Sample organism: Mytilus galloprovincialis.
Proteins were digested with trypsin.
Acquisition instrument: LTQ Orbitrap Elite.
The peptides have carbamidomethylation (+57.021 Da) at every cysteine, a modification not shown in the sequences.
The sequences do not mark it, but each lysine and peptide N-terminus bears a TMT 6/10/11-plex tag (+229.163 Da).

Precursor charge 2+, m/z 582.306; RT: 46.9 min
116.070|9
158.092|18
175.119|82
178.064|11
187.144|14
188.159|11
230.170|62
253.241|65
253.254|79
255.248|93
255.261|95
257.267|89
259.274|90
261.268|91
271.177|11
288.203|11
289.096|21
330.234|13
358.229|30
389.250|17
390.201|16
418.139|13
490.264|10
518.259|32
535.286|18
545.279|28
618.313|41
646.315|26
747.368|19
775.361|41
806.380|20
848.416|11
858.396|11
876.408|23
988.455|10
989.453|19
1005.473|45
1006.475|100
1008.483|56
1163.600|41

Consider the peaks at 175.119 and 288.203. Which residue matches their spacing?
Measured gap 113.084 versus residue mass 113.084: a match to leucine or isoleucine (L/I).

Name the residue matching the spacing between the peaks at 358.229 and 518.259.
Here the gap is 160.030, a match for cysteine (C) with carbamidomethylation with its residue mass of 160.031.

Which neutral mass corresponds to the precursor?
1162.597 Da, which is the difference m/z − 1.00728 multiplied by 2.

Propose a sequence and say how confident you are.
QCQETLR
Estimated confidence: 99%

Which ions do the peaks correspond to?
175.119 y1+, 288.203 y2+, 389.250 y3+, 806.380 y6+, 358.229 b1+, 518.259 b2+, 646.315 b3+, 775.361 b4+, 876.408 b5+, 158.092 y1-NH3+, 271.177 y2-NH3+, 858.396 b5-H2O+, 330.234 a1+, 490.264 a2+, 747.368 a4+, 848.416 a5+, 1163.600 prec+, 418.139 internal CQE, 230.170 tag ion

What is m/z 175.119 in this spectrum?
Peak at m/z 175.119, assigned y1+: the last residue (R), charge 1+.

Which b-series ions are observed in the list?
b1, b2, b3, b4 and b5.

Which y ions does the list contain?
y1, y2, y3 and y6.

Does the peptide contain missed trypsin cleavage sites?
Zero missed sites.